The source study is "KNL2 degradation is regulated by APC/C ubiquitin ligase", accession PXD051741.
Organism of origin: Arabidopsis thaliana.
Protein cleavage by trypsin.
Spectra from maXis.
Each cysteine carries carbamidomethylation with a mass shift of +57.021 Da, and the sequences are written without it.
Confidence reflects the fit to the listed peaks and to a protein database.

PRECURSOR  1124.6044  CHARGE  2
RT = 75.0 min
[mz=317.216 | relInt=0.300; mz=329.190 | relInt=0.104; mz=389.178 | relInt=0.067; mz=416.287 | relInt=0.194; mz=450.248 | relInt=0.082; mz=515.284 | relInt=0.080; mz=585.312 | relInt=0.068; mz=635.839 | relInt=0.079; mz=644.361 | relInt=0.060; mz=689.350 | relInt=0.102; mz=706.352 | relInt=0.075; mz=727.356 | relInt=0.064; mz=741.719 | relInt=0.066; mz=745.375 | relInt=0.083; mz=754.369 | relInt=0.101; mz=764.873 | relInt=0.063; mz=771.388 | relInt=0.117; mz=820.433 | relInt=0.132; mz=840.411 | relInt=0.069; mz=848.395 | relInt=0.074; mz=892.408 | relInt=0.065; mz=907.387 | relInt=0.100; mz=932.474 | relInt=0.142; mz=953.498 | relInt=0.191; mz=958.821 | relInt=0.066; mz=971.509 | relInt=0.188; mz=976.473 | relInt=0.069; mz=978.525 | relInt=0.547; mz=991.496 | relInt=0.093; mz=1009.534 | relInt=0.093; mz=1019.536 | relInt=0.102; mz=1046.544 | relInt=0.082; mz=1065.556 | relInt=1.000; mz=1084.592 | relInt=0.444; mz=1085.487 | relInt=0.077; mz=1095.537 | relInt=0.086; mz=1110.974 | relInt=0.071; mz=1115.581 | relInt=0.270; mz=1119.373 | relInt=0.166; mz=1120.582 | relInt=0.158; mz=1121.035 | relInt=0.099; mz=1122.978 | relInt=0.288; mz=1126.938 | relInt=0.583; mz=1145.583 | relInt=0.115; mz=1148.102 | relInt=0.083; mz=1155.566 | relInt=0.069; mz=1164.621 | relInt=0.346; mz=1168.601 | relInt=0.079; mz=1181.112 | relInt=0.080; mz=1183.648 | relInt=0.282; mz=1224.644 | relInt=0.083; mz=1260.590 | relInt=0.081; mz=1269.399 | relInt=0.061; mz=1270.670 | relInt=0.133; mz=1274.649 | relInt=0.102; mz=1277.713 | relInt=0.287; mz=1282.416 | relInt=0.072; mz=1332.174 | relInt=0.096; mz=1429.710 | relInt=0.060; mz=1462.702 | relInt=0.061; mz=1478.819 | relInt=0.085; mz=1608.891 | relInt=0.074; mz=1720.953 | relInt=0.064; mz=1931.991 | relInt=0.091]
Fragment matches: {"317.216": "y(3) +LGK", "416.287": "y(4) +V", "978.525": "y(9)", "1065.556": "y(10) +S", "1164.621": "y(11) +V", "1277.713": "y(12) +L", "771.388": "b(7)", "971.509": "b(9) +SL", "1084.592": "b(10) +L", "1183.648": "b(11) +V", "1270.670": "b(12) +S", "1931.991": "b(18)", "754.369": "b(7)-NH3", "840.411": "b(8)-H2O", "953.498": "b(9)-H2O", "1115.581": "parent-H2O++"}
Peptide candidates: {"VEAQTLESLLVSGDLNYVLGK": "90%"}
Elemental formula: C100H166N24O34
Monoisotopic mass: 2247.1998 Da
Mass error: -2.5 ppm
Cleavages seen: 7 of 20